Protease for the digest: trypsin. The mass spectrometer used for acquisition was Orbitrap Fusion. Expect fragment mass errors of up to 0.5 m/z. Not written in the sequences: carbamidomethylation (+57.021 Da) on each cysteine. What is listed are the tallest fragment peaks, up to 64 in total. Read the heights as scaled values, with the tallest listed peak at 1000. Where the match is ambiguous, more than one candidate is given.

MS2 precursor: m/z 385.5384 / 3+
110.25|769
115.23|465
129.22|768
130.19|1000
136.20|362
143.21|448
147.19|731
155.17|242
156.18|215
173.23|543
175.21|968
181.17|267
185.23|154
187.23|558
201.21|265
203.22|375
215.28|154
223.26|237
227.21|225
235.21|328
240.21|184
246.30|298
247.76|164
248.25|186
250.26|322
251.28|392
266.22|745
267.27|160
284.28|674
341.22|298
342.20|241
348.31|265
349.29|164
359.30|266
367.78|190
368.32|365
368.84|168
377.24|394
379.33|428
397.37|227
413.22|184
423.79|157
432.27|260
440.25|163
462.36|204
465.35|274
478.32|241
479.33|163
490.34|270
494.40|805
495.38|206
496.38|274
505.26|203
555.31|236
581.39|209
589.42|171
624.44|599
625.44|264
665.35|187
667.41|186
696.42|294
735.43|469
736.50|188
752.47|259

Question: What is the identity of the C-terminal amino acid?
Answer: The residue is lysine (K).

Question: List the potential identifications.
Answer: MAAEQGAHIVK (99%)

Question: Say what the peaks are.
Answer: y(1) 147.19; y(2) 246.30; y(3) 359.30; y(4) 496.38; y(5)^2 284.28; y(6) 624.44; y(7) 752.47; b(2) 203.22; b(5)^2 266.22; y(1)-H2O 129.22; b(2)-H2O 185.23; a(2) 175.21; immonium H 110.25; y(6)+i 625.44